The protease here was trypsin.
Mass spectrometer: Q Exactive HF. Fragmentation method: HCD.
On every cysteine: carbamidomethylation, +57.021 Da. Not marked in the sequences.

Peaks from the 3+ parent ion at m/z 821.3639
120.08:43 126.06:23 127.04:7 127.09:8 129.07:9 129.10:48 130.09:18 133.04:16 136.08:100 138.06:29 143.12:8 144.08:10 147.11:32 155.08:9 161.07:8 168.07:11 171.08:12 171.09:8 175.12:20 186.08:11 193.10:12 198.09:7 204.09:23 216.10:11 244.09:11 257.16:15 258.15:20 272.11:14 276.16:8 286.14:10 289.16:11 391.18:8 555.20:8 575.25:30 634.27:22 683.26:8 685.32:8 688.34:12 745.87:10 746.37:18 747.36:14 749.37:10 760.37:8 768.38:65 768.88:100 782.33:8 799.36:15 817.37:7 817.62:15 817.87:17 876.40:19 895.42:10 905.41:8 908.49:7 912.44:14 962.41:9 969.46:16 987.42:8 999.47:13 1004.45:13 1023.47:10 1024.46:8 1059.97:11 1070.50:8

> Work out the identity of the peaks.
147.11	y1 +K
276.16	y2 +E
391.18	y3 +D
634.27	y5 +NE
747.36	y6 +I
876.40	y7 +E
1004.45	y8 +Q
685.32	b6
799.36	b7 +N
912.44	b8 +I
129.10	y1-H2O
130.09	y1-NH3
258.15	y2-H2O
987.42	y8-NH3
555.20	b5-NH3
782.33	b7-NH3
895.42	b8-NH3
1023.47	b9-H2O
1024.46	b9-NH3
133.04	imm. C(cam)

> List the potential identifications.
QAENELNIEECQQEINEDEK
Confidence in the match: high, 99%

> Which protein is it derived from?
DNA repair protein RAD50 (A0A8R2LWW5), residues 491 to 510.

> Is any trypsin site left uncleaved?
No, none.